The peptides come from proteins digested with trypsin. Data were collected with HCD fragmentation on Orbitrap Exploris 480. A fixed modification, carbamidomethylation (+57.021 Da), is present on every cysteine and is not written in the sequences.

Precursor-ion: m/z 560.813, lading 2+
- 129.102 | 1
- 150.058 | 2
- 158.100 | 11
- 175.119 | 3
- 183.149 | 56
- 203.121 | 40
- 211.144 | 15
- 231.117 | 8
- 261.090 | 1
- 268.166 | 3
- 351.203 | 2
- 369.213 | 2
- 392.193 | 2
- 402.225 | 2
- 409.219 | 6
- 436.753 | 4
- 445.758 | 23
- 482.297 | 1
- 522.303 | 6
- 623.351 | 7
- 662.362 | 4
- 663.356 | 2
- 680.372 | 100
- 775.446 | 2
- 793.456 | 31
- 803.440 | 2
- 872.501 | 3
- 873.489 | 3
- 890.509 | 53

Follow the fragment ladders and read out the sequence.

A precursor at m/z 560.813 with charge 2+ means a neutral mass of 1119.611 Da.

Starting from water plus a proton (19.018), the y series reads from the C-terminus:
y1 175.119: +156.101 = R
y3 409.219: +234.100 = a mass that would fit A + Y, or F + S, or H + P
y4 522.303: +113.084 = L/I
y5 623.351: +101.048 = T
y6 680.372: +57.021 = G
y7 793.456: +113.084 = L/I
y8 890.509: +97.053 = P
End of the y ladder to MH+: 230.11 = a mass that would fit E + T, or M + V

Combined: <230.11>PLGTL<234.100>R. These steps give only the mass of each gap. L stands for leucine or isoleucine, which have the same mass.

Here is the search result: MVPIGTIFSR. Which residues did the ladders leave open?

230.11: MV, 230.109 by calculation
234.100: FS, 234.100 by calculation
Whole peptide: calculated 1119.611 Da, measured 1119.611.

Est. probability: 99%
Fragment matches:
y6: 680.372
internal-PI-CO: 183.149
y8: 890.509
a2: 203.121
y7: 793.456
y8^2+: 445.758
internal-PI: 211.144
b2: 231.117
y5: 623.351
y4: 522.303
y3: 409.219
y8-H2O^2+: 436.753
y6-H2O: 662.362
internal-PIG: 268.166
y1: 175.119
y8-H2O: 872.501
y8-NH3: 873.489
internal-PIGT: 369.213
y3-NH3: 392.193
y7-H2O: 775.446
internal-PIGTI: 482.297